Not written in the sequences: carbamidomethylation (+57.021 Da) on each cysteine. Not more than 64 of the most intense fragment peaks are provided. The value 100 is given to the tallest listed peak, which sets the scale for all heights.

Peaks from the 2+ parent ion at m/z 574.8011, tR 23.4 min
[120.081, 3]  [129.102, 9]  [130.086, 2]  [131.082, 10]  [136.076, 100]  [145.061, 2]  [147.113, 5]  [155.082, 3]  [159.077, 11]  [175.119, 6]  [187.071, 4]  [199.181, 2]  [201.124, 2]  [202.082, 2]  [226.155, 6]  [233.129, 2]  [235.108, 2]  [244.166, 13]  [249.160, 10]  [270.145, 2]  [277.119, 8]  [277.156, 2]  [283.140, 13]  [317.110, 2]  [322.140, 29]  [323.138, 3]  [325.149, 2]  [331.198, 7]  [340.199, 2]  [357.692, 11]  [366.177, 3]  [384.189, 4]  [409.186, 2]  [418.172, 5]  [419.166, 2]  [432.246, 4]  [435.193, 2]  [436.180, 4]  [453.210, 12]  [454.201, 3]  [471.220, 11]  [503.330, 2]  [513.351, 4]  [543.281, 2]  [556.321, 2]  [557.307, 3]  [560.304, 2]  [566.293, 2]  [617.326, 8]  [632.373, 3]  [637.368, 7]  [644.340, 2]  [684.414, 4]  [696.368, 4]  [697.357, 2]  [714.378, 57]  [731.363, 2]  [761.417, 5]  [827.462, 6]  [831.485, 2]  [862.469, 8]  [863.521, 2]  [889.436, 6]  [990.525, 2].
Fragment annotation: y1 +K = 147.113, y2 +P = 244.166, y3 +S = 331.198, y4 +T = 432.246, y5 +Q = 560.304, y6 +G = 617.326, y7 +P = 714.378, y7^2 = 357.692, y8 +L = 827.462, y9 +Y = 990.525, b2 +SA = 159.077, b3 +Y = 322.140, y1-H2O = 129.102, y1-NH3 = 130.086, y2-H2O = 226.155, y5-NH3 = 543.281, y7-H2O = 696.368, y7-NH3 = 697.357, a2 = 131.082, p-NH3^2 = 566.293, internal PG = 155.082, internal AY = 235.108, internal YL-CO = 249.160, internal YL = 277.156, internal PGQ = 283.140, internal PGQT = 384.189, internal PGQTS = 471.220, imm(Y) = 136.076
Call: SAYLPGQTSPK
Confidence in the match: almost certain
Calculated mass: 1147.5873 Da; Error: +0.3 ppm; Matched intensity: 73%; Bonds covered: 9 of 10; Residues whose order the peaks leave open: S1-A2

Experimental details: Experimental condition: run type: standard. The fragmentation method was HCD. No biological sample was used; the peptides were synthesised.